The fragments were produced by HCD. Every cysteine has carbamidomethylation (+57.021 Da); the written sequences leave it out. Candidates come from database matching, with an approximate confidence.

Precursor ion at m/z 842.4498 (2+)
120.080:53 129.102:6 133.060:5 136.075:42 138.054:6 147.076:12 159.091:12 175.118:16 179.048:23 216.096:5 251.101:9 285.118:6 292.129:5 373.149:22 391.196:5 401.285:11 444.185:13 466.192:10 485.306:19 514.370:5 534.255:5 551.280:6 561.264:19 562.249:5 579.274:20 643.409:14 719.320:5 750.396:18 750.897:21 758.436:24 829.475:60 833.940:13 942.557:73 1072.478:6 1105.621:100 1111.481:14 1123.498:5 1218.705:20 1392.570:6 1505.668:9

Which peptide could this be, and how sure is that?
YSNTLYLADEIIIR (confidence 0.99)

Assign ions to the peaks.
imm Y	136.08
y1	175.12
internal-NT	216.10
b2	251.10
y3	401.29
b4	466.19
y4	514.37
a5	551.28
b5-H2O	561.26
b5-NH3	562.25
b5	579.27
y5	643.41
y6	758.44
y7	829.48
prec-NH3²⁺	833.94
y8	942.56
y9	1105.62
y10	1218.71